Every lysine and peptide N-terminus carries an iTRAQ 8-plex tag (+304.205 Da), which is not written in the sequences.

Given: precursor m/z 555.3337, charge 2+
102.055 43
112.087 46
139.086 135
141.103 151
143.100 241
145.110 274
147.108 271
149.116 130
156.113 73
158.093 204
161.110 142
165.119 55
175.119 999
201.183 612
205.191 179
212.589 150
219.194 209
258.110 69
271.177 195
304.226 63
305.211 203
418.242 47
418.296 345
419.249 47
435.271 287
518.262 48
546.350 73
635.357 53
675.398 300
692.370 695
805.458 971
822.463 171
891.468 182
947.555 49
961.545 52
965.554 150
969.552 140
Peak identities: 175.119 = y1; 435.271 = y3; 635.357 = y5; 692.370 = y6; 418.296 = b1; 546.350 = b3; 675.398 = b4; 822.463 = b5; 158.093 = y1-NH3; 271.177 = y2-NH3; 418.242 = y3-NH3; 258.110 = internal-GAE; 102.055 = immonium E; 112.087 = immonium R-NH3; 305.211 = whole tag
Potential peptides:
* IGAEFLR [0.99]
Modified residues: only the fixed ones
Precursor error: -1.7 ppm
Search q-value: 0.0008
Protein match: Aspartate aminotransferase (A0A3Q1H9V7)
Protein's organism: Acanthochromis polyacanthus
Measured neutral mass: 1108.653 Da
Order taken from the database: none

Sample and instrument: Organism(s): Acanthochromis polyacanthus. Sample conditions: material: whole brain; time: juvenile, 5 weeks old; extract: protein, tryptic peptides, SCX fractionated; mixed channels: control and elevated CO2 (short-term, long-term, inter-generational) for sensitive and tolerant parental phenotypes. Protein cleavage by trypsin. Instrument: Q Exactive HF.